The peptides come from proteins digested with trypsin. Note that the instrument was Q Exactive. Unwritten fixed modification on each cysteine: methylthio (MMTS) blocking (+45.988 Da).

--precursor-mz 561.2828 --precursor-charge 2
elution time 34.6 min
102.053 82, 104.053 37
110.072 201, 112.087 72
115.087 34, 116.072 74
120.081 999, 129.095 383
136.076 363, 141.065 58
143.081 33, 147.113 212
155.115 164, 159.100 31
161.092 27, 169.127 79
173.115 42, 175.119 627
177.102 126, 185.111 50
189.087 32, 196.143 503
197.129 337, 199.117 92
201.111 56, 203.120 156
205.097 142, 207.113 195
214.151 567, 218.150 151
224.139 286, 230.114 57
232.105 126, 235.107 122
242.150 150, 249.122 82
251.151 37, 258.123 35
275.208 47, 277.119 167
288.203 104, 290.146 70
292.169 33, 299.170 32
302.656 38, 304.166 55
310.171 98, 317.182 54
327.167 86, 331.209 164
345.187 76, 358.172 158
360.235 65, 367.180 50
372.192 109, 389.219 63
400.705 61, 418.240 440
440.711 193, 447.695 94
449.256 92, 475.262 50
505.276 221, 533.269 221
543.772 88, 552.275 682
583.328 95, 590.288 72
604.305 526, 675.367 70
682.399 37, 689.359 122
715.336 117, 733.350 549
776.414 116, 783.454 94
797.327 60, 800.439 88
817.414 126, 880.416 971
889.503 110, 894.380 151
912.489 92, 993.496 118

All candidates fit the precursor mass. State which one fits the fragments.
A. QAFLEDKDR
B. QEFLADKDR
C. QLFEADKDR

QLFEADKDR, listed as C. Matches (b and y ions) = 5 for A, 7 for B and 13 for C.

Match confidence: 0.99
What each peak is: 175.119 is y1, 290.146 is y2, 418.240 is y3, 533.269 is y4, 604.305 is y5, 302.656 is y5++, 733.350 is y6, 367.180 is y6++, 880.416 is y7, 440.711 is y7++, 993.496 is y8, 242.150 is b2, 389.219 is b3, 715.336 is y6-H2O, 358.172 is y6-H2O++, 224.139 is b2-H2O, 372.192 is b3-NH3, 552.275 is parent-H2O++, 249.122 is FE-CO internal, 277.119 is FE internal, 112.087 is immonium R-NH3, 120.081 is immonium F
Likely also present: GFVQVDDGRK, charge 2, m/z 560.79; its peaks: 147.113 is y1, 205.097 is b2, 304.166 is b3, 360.235 is y3, 475.262 is y4, 590.288 is y5, 689.359 is y6, 817.414 is y7